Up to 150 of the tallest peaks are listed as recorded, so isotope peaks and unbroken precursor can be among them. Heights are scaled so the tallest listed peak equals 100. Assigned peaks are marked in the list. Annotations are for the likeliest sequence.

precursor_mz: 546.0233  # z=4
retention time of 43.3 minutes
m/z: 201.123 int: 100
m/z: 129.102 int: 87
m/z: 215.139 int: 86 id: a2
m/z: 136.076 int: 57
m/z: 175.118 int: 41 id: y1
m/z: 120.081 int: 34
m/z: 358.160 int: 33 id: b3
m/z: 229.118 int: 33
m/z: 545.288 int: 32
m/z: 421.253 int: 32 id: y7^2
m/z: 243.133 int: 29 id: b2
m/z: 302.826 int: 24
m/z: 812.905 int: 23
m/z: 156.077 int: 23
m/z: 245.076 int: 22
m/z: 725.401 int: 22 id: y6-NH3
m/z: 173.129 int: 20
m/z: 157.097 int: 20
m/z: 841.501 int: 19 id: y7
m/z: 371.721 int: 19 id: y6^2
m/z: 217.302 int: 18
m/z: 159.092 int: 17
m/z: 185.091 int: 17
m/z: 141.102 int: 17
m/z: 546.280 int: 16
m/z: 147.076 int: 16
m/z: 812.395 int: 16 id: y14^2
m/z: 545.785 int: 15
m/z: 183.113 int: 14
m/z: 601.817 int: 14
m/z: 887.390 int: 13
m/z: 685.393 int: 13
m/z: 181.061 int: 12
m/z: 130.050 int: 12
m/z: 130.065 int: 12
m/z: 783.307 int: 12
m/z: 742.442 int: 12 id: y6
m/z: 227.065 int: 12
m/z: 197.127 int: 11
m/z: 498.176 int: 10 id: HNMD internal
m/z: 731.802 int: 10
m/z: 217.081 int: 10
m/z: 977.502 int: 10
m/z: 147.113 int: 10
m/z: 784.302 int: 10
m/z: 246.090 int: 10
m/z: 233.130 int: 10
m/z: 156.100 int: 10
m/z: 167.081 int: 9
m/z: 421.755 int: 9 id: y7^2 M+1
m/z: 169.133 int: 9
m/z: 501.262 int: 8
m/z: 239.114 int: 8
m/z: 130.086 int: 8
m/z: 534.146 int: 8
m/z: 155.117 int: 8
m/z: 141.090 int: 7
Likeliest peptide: LEDLSPSTHNMDVPNVTRR
How sure: 0.90
Mods: none; Elemental formula: C90H149N29O32S; Monoisotopic mass: 2180.0644 Da; Mass error: -0.1 ppm; Intensity explained: 27%; Backbone bonds with an ion: 6 of 18; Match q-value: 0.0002; Order not shown by the fragments: L1-E2, L4-S5, P6-D12, P14-R18

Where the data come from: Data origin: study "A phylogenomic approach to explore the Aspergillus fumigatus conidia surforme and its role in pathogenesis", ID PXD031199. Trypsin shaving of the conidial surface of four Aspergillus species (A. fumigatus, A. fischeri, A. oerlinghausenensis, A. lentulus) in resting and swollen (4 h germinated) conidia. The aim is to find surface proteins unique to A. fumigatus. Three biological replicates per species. Conditions of this sample: material: conidial surface peptides (trypsin shaving); medium: potato dextrose agar. Enzyme used for proteolysis: trypsin. The peptides were measured on Q Exactive HF.